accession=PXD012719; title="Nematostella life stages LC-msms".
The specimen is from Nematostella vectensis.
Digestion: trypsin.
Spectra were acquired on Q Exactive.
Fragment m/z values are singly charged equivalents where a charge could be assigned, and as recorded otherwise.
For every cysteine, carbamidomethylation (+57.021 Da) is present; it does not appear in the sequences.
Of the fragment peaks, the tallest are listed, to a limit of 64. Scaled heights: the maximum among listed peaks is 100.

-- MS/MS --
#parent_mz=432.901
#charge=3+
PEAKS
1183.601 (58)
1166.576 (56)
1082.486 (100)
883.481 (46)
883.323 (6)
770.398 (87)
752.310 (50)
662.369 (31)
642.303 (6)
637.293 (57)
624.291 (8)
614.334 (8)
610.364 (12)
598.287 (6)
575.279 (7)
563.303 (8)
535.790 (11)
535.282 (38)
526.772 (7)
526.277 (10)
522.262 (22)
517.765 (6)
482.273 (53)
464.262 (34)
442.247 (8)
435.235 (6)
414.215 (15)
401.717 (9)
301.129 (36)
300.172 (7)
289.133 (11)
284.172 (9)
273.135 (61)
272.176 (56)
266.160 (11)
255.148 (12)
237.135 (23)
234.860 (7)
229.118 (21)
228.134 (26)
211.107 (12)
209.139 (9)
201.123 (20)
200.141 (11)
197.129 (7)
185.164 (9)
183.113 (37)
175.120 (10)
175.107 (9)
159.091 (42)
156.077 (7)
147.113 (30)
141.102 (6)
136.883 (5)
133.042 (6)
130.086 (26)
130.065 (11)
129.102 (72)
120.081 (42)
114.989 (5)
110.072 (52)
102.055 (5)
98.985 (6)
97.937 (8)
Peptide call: INWICKPTHK
Probability: 0.99
Other contenders: none close
Elemental formula: C59H93N17O14S
Bonds covered: 8 of 9
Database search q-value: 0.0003
Source protein: Ribosomal protein L15 (NEMVEDRAFT_v1g194235, A7SWD4)
Position in protein: 148-157
Precursor neutral mass: 1295.681 Da
Annotated peaks: 147.11 is y1, 284.17 is y2, 482.27 is y4, 610.36 is y5, 770.40 is y6, 883.48 is y7, 442.25 is y7++, 535.28 is y8++, 1183.60 is y9, 228.13 is b2, 414.22 is b3, 129.10 is y1-H2O, 130.09 is y1-NH3, 266.16 is y2-H2O, 464.26 is y4-H2O, 526.28 is y8-H2O++, 526.77 is y8-NH3++, 1166.58 is y9-NH3, 211.11 is b2-NH3, 200.14 is a2, 272.18 is internal WI-CO, 273.14 is internal NW-CO, 289.13 is internal CK, 300.17 is internal WI, 301.13 is internal NW, 110.07 is immonium H, 133.04 is immonium C(cam), 159.09 is immonium W